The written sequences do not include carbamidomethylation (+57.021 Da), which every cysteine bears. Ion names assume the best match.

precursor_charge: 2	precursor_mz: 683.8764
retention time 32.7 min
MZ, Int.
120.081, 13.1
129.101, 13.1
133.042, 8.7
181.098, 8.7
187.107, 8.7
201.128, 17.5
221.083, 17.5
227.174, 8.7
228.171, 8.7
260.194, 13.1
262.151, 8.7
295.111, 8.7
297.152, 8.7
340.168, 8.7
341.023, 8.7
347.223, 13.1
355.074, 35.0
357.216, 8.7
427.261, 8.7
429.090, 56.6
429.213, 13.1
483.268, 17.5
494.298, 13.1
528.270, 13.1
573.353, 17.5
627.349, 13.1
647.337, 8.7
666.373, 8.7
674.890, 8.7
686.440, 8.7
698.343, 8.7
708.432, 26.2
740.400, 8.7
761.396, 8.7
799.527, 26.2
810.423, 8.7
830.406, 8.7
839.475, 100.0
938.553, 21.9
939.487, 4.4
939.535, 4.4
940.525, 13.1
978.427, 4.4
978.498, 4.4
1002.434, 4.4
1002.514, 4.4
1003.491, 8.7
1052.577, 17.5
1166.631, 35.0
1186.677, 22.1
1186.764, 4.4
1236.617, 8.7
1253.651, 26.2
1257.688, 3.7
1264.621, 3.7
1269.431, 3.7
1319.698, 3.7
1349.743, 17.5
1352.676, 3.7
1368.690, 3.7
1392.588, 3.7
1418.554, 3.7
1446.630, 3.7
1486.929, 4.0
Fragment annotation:
m/z 260.194: y2+
m/z 347.223: y3+
m/z 494.298: y4+
m/z 708.432: y6+
m/z 839.475: y7+
m/z 938.553: y8+
m/z 1052.577: y9+
m/z 1166.631: y10+
m/z 1253.651: y11+
m/z 429.213: b4+
m/z 528.270: b5+
m/z 129.101: y1-H2O+
m/z 1236.617: y11-NH3+
m/z 297.152: b3-H2O+
m/z 1002.514: b9-H2O+
m/z 1003.491: b9-NH3+
m/z 120.081: immonium F
Proposed peptide: ISNNVMTLFSLK 0.99
Mods: none
Chemical formula: C61H103N15O18S
Calculated mass: 1365.7326 Da
Precursor error: +4.1 ppm
Share of listed intensity explained: 41%
Cleavages seen: 9 of 11
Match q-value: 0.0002

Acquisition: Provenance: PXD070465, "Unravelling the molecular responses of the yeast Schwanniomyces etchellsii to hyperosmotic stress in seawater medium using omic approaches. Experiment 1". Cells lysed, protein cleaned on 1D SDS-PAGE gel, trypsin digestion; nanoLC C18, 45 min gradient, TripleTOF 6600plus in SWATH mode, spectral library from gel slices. Sample details: organism: Schwanniomyces etchellsii; strain: CECT 11406; material: yeast cells. For digestion, trypsin was used. Acquisition was done on TripleTOF 6600+.